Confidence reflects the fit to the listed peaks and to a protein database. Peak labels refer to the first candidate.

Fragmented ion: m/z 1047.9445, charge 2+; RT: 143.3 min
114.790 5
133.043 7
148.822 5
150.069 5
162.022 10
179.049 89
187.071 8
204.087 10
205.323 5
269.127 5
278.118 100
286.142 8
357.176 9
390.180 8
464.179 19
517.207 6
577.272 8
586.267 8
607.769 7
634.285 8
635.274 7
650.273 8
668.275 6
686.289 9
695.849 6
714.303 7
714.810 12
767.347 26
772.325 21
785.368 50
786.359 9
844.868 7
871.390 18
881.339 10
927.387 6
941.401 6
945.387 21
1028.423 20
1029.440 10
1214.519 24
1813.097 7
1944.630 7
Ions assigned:
mz,ion
179.049,y1 +C[+57.0215]
278.118,y2 +V
464.179,y4 +GE
577.272,y5 +L
634.285,y6 +G
881.339,y8 +SC[+57.0215]
686.289,b8
785.368,b9 +V
945.387,b10 +C[+57.0215]
1214.519,b13 +TPA
668.275,b8-H2O
767.347,b9-H2O
927.387,b10-H2O
1028.423,b11-H2O
133.043,a1
187.071,internal GE
286.142,internal GEV
357.176,internal TPAS
586.267,internal PASC[+57.0215]GL
Possible identities:
- C[+57.0215]GPGGGSLVC[+57.0215]TPASC[+57.0215]GLGEVC[+57.0215] [highly likely]
Calculated mass: 2093.8639 Da
Precursor error: +5.0 ppm
Cleavages seen: 9 of 20
Protein: IgGFc-binding protein (FCGBP, Q9Y6R7)
Measured neutral mass: 2093.874 Da
Order not shown by the fragments: C1-L8, T11-A13, S14-C15, G18-E19

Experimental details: The specimen is from Homo sapiens. Conditions of this sample: material: colorectal tissue, microdissected cells (FFPE); clinical group: adenoma. Fragmentation by HCD.